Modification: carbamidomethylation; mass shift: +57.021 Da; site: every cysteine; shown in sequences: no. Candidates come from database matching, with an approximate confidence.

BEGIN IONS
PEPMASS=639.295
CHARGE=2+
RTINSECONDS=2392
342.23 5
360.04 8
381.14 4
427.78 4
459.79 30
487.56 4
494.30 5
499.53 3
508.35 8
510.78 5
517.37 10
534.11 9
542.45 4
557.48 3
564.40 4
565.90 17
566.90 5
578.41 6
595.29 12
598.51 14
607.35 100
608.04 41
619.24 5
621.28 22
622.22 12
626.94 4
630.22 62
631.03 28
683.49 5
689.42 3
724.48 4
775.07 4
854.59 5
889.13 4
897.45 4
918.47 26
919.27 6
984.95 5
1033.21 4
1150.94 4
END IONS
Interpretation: FPDHGETLSM[Oxidation]K [99%]
Mods: oxidation on M10; Molecular formula: C55H84N14O19S; Calculated monoisotopic mass: 1276.5758 Da; Intensity explained: 40%; Cleavages seen: 7 of 10; Species: Arabidopsis thaliana; Observed mass: 1276.575 Da
Fragment annotation: 360.04 (b3) | 381.14 (y3) | 459.79 (y8++) | 494.30 (y4) | 508.35 (y9-H2O++) | 517.37 (y9++) | 565.90 (y10++) | 578.41 (y5-NH3) | 595.29 (y5) | 630.22 (precursor-H2O++) | 724.48 (y6) | 897.45 (b8) | 918.47 (y8) | 919.27 (y8 isotope)

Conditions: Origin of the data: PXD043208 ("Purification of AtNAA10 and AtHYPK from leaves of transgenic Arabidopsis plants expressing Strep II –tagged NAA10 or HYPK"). The sample comes from Arabidopsis thaliana. Experimental condition: material: leaf; time: 6 weeks after germination; medium: soil, short-day; extract: Strep-Tactin XT affinity pull-down eluate. Digest: trypsin. Fragmentation by CID; spectra measured on Q Exactive HF. Fragments were measured at unit resolution, so match them within 0.5 m/z.